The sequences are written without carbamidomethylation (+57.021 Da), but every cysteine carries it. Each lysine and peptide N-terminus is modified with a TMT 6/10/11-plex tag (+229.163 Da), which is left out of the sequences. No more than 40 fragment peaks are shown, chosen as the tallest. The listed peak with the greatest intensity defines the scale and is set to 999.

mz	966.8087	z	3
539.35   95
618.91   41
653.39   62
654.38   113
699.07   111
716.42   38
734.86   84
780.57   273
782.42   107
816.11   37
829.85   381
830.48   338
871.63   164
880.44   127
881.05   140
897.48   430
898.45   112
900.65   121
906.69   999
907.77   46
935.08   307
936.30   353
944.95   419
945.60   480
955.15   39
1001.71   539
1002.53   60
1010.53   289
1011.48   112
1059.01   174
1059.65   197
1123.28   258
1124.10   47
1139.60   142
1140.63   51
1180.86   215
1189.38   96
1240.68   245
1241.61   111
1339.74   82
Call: VHSPSGALEECYVTEIDQDKY
Est. probability: 0.99
Formula: C121[13C]8H198N28[15N]2O43S
Calculated mass: 2897.4159 Da
Precursor error: -4.0 ppm
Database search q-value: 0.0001
Species: Rattus norvegicus
Residues whose order the peaks leave open: V1-E10
Ions assigned:
- 539.35: y2
- 618.91: b10++
- 654.38: y3
- 699.07: b11++
- 780.57: b12++
- 782.42: y4
- 829.85: b13++
- 871.63: b14-H2O++
- 880.44: b14++ or y5-NH3
- 897.48: y5
- 898.45: y5 isotope
- 906.69: b20+++
- 944.95: b15++
- 1001.71: b16++
- 1010.53: y6
- 1011.48: y6 isotope
- 1059.01: b17++
- 1123.28: b18++
- 1139.60: y7
- 1140.63: y7 isotope
- 1180.86: b19++
- 1240.68: y8
- 1241.61: y8 isotope
- 1339.74: y9

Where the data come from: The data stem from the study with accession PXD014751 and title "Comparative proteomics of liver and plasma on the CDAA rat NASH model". The sample was obtained from Rattus norvegicus. Sample conditions: strain: Han Wistar (RjHan:WI); time: 12 weeks on diet; diet: CDAA and CSAA animals mixed in one TMT plex. Peptides were generated by digestion with trypsin. Mass spectrometer Orbitrap Fusion Lumos, fragmentation CID. MS2 resolution: low (0.5 m/z tolerance).